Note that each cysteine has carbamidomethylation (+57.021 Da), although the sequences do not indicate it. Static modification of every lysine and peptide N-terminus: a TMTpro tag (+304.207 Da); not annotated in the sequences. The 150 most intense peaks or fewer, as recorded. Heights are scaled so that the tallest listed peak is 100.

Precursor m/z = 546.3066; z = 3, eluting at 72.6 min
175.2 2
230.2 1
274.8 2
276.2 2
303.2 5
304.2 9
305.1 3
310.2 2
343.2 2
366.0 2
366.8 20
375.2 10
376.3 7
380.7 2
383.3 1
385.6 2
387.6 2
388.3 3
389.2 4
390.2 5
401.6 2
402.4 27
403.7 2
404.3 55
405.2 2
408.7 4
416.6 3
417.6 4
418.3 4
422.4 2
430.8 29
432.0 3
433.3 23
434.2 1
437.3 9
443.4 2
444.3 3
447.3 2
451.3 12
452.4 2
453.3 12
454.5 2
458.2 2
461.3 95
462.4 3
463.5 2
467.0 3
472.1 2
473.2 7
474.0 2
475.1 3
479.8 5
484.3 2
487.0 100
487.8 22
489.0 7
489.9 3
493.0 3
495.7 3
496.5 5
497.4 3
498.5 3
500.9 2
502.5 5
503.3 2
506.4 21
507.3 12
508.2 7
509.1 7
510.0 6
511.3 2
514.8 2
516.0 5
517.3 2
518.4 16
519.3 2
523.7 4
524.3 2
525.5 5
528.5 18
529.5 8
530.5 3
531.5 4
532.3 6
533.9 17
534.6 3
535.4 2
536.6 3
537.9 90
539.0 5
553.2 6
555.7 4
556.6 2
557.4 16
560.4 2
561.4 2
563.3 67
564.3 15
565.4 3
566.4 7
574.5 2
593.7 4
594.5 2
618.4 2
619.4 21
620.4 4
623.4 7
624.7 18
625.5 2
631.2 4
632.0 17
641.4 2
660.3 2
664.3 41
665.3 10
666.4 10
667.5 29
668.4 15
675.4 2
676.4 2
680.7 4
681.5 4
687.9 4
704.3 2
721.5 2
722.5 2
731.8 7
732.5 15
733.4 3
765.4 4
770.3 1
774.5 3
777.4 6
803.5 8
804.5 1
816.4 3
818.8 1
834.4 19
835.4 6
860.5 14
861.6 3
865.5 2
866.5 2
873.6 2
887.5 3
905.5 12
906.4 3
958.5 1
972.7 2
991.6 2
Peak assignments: 175.2 (y_1), 304.2 (y_2), 375.2 (y_3), 563.3 (y_5), 664.3 (y_6), 777.4 (y_7), 834.4 (y_8), 905.5 (y_9), 453.3 (y_9 2+), 619.4 (b_3), 732.5 (b_4), 366.8 (b_4 2+), 803.5 (b_5), 402.4 (b_5 2+), 860.5 (b_6), 430.8 (b_6 2+), 487.0 (b_7 2+), 537.9 (b_8 2+), 632.0 (b_10 2+), 667.5 (b_11 2+), 506.4 (b_2 or y_4), 557.4 (b_9-H2O 2+ or y_11-H2O 2+), 564.3 (y_5 isotope), 620.4 (b_3 isotope), 665.3 (y_6 isotope), 733.4 (b_4 isotope), 804.5 (b_5 isotope), 835.4 (y_8 isotope), 861.6 (b_6 isotope), 906.4 (y_9 isotope)
Interpretation: SNIIAGITGMAER (0.99)
Mods: only the fixed ones | Formula: C63[13C]7H122N18[15N]2O22S | Calculated monoisotopic mass: 1635.8939 Da | Precursor error: +2.5 ppm | Intensity explained: 49% | Measured neutral mass: 1635.898 Da | Termini: one end was not made by the enzyme | Order not fixed by the main ion series: S1-I3, G9-M10

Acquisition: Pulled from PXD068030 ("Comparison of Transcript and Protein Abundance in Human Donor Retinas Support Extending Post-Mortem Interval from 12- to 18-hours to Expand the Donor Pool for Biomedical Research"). Organism(s): Homo sapiens. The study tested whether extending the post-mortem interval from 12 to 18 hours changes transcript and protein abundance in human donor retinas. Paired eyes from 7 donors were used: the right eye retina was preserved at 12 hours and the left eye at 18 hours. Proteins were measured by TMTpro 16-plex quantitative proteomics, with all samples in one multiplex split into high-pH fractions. The sample: material: retina (macular punch inferior to fovea); mixed in multiplex: post-mortem interval 12 h and 18 h, 7 donors; fraction: high pH fraction 30% acetonitrile. The protease here was trypsin. For these measurements the instrument was Orbitrap Eclipse and fragmentation was done by CID. Fragment masses are of low resolution, good to about 0.5 m/z.